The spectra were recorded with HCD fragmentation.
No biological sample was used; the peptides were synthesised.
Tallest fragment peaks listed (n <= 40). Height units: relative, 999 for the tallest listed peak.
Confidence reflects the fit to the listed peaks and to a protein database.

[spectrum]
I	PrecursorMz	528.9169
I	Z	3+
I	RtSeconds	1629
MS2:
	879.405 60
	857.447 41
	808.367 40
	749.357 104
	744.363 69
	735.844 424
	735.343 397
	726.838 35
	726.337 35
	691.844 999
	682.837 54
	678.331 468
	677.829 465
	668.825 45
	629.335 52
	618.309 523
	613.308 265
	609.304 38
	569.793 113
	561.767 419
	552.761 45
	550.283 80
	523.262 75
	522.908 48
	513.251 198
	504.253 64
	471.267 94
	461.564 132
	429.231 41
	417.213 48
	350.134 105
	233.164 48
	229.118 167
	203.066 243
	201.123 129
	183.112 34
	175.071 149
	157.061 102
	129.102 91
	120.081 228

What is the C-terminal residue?
Lysine (K).

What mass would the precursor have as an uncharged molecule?
Result 1583.729 Da; calc: (m/z − 1.00728) × 3.

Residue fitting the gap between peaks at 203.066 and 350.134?
A difference of 147.068 is observed; it matches phenylalanine (F), residue mass 147.068.

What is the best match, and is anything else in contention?
SDFIDKAEESTQSK
Confidence: almost certain
Runners-up: nothing close

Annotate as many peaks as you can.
{"120.08": "imm. F", "129.10": "y(1)-H2O+", "175.07": "a(2)+", "201.12": "ID-CO internal", "203.07": "b(2)+", "229.12": "ID internal", "350.13": "b(3)+", "461.56": "y(12)+++", "504.25": "y(9)++", "522.91": "p-H2O+++", "550.28": "y(5)+", "552.76": "y(10)-H2O++", "561.77": "y(10)++", "609.30": "y(11)-H2O++", "618.31": "y(11)++", "682.84": "y(12)-H2O++", "691.84": "y(12)++", "749.36": "y(13)++", "808.37": "y(7)+", "879.41": "y(8)+"}